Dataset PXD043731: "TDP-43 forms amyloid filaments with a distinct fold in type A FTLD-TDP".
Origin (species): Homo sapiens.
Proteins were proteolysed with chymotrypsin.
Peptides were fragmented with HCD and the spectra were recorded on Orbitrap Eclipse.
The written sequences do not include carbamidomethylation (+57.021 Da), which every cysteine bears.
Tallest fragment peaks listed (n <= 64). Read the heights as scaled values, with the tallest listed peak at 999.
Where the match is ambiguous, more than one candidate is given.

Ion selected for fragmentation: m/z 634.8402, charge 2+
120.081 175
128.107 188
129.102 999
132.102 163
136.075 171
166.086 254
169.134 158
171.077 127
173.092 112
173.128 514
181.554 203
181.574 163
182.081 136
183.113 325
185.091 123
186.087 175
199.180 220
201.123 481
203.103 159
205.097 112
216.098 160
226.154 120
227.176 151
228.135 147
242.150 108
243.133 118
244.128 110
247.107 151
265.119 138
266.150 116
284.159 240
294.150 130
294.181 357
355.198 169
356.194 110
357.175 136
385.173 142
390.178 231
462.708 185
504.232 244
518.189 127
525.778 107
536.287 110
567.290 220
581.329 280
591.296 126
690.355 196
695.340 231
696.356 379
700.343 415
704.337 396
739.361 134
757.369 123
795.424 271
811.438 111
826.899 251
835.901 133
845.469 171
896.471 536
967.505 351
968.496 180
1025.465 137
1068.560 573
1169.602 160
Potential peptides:
1. VTTATVDTSVKF - 0.99
Mods: none
Chemical formula: C56H93N13O20
Monoisotopic mass: 1267.6660 Da
Intensity explained: 37%
Bond coverage: 9 of 11
Species: Homo sapiens
Measured neutral mass: 1267.666 Da
Stretches of unproven order: T8-V10
Fragment assignments: [(120.081, "imm F"), (166.086, "y1"), (173.128, "a2"), (183.113, "b2-18"), (201.123, "b2"), (284.159, "b3-18"), (294.181, "y2"), (355.198, "b4-18"), (525.778, "y10-18^2"), (581.329, "y5"), (696.356, "y6"), (795.424, "y7"), (896.471, "y8"), (967.505, "y9"), (1068.560, "y10"), (1169.602, "y11")]